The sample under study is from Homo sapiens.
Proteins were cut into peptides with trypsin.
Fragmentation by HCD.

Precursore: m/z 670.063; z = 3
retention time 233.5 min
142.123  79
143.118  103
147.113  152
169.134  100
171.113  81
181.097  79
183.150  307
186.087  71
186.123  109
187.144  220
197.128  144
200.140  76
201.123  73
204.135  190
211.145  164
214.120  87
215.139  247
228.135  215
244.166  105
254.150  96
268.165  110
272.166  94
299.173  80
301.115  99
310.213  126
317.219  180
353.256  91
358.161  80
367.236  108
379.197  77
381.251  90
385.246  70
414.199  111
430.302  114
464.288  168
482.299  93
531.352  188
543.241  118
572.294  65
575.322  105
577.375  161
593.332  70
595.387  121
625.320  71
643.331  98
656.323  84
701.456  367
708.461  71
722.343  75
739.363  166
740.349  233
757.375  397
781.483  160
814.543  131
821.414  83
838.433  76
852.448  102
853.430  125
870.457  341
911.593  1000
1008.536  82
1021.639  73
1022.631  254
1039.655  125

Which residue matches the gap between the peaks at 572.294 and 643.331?
Delta = 71.037; match: alanine (A) (residue mass 71.037).

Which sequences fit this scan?
LTLEDANIVQPLGLTILGK (0.99)

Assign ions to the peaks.
143.118 int(LG-CO) | 147.113 y1 | 171.113 int(LG) | 183.150 int(PL-CO) | 186.087 int(AN) | 186.123 y2-H2O | 187.144 a2 | 197.128 b2-H2O | 200.140 int(NI-CO) | 204.135 y2 | 211.145 int(PL) | 215.139 b2 | 228.135 int(NI) | 268.165 int(PLG) | 299.173 int(ANI) | 301.115 int(DAN) | 310.213 b3-H2O | 317.219 y3 | 358.161 int(LED) | 381.251 int(PLGL) | 385.246 int(LGLT) | 414.199 int(DANI) | 430.302 y4 | 482.299 int(PLGLT) | 531.352 y5 | 572.294 b5 | 625.320 b6-H2O | 643.331 b6 | 701.456 y7 | 739.363 b7-H2O | 740.349 b7-NH3 | 757.375 b7 | 814.543 y8 | 852.448 b8-H2O | 853.430 b8-NH3 | 870.457 b8 | 911.593 y9 | 1021.639 y10-H2O | 1022.631 y10-NH3 | 1039.655 y10

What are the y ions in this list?
y1, y2, y3, y4, y5, y7, y8, y9 and y10.

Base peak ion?
m/z 911.593 is due to y9, that is, the last 9 residues (PLGLTILGK), charge 1+.

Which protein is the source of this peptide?
Low-density lipoprotein receptor-related protein 5 (LRP5, O75197), residues 1147 to 1165.